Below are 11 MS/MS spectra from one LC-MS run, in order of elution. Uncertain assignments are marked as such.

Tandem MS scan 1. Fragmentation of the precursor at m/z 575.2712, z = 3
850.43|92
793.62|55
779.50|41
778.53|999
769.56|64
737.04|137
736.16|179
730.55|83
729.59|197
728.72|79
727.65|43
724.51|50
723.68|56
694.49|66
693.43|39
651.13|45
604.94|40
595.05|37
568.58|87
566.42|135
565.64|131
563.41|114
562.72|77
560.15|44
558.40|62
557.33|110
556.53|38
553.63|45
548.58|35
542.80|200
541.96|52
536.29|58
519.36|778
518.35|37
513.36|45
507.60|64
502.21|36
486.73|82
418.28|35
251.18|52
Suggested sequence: none found

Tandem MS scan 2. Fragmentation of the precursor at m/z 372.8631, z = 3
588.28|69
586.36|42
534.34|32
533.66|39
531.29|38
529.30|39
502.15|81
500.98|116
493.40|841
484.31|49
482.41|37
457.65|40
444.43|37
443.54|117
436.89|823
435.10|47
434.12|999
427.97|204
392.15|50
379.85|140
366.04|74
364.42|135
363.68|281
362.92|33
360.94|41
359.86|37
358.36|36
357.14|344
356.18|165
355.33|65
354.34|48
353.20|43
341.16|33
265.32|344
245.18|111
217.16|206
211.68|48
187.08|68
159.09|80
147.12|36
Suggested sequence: no peptide assigned

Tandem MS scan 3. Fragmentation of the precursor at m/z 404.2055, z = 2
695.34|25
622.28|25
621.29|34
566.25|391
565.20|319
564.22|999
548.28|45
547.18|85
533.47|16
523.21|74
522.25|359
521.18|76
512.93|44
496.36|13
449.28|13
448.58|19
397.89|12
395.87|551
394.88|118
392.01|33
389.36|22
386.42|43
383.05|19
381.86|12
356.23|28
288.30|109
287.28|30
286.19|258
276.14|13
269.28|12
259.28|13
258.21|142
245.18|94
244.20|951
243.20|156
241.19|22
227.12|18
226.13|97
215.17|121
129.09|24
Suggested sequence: no confident match

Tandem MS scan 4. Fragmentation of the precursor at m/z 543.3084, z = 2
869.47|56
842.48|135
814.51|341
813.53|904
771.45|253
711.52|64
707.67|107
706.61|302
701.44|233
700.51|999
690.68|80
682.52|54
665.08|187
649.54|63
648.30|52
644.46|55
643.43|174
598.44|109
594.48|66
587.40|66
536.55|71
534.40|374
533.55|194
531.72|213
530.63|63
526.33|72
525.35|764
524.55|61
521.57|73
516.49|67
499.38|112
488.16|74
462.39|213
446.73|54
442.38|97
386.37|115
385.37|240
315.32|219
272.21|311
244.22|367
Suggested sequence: unknown

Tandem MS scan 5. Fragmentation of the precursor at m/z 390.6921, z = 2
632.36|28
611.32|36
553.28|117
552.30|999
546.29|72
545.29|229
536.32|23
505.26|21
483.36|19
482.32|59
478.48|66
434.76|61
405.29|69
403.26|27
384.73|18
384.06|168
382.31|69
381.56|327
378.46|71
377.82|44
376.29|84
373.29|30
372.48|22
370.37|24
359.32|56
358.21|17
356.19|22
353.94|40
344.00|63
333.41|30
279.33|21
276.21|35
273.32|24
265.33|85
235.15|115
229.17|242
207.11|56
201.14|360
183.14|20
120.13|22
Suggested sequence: unknown

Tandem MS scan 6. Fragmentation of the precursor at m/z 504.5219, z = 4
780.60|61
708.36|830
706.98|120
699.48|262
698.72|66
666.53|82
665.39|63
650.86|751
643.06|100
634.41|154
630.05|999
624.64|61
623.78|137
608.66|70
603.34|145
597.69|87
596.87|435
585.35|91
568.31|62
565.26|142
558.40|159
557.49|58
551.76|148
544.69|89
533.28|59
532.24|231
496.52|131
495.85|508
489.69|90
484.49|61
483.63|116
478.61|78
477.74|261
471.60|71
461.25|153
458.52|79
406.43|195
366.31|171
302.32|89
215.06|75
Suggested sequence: unidentified

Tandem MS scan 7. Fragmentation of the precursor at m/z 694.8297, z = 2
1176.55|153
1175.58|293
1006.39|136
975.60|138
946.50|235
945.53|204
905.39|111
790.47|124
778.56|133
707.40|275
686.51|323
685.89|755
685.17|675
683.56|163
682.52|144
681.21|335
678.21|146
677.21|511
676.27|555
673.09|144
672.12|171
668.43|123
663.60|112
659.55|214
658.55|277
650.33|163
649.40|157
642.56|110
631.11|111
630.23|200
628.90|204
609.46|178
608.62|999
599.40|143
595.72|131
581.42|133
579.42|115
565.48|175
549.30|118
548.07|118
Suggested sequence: NVDDPLSVDEASK (prob. 50%)
Fragment matches: 549.30 (y5), 945.53 (y9), 1175.58 (y11), 685.89 (prec-H2O(2+)), 1176.55 (y11 iso1)

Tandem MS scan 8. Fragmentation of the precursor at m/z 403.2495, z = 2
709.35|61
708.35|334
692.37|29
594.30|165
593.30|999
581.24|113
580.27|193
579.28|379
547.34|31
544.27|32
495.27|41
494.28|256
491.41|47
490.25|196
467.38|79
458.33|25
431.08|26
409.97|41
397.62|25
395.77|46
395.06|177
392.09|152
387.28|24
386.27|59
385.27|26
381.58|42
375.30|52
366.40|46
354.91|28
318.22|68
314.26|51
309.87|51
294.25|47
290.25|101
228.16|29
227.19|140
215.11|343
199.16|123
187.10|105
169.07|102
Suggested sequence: ILGFISR (prob. 30%); IIGFLSR (prob. 30%)
Leucine and isoleucine cannot be told apart here.
Fragment matches for the first candidate: 375.30 (y3), 579.28 (y5), 290.25 (y5(2+)), 692.37 (y6), 227.19 (b2), 544.27 (b5), 199.16 (a2), 580.27 (y5 iso1)

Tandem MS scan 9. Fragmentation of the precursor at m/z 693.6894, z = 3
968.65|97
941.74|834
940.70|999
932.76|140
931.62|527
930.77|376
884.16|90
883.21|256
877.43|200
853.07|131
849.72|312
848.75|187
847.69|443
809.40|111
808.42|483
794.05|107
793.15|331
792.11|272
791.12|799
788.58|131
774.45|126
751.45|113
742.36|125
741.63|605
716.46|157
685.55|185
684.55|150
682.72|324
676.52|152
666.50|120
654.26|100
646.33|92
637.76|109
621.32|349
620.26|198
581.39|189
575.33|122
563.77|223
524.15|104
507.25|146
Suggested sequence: not identified

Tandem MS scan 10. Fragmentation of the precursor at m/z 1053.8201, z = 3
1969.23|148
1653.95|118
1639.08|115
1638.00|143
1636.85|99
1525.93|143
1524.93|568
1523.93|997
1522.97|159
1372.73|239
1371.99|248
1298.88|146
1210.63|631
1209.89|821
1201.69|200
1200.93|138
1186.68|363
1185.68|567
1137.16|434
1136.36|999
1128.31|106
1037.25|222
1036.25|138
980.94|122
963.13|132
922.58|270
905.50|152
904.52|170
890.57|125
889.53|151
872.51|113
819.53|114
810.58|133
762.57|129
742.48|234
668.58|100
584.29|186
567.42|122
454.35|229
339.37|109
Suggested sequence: no confident match

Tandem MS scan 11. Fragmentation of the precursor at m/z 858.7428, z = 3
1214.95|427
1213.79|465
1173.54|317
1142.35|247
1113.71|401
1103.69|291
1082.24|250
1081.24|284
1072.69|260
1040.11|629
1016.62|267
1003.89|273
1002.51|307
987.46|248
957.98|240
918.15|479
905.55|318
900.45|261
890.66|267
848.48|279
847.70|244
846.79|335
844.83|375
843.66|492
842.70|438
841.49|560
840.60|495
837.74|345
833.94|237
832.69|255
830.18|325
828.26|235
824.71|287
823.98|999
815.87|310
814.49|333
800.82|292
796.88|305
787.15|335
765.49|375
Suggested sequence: none found

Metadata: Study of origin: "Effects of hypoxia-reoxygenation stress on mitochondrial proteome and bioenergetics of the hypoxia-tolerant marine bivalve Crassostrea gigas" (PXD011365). The origin of the sample is Magallana gigas. The sample: material: gill mitochondria; extract: phosphoprotein-enriched mitochondrial proteins. The peptides result from digestion with trypsin. The spectra were recorded with CID fragmentation. Fragment masses are of low resolution, good to about 0.5 m/z.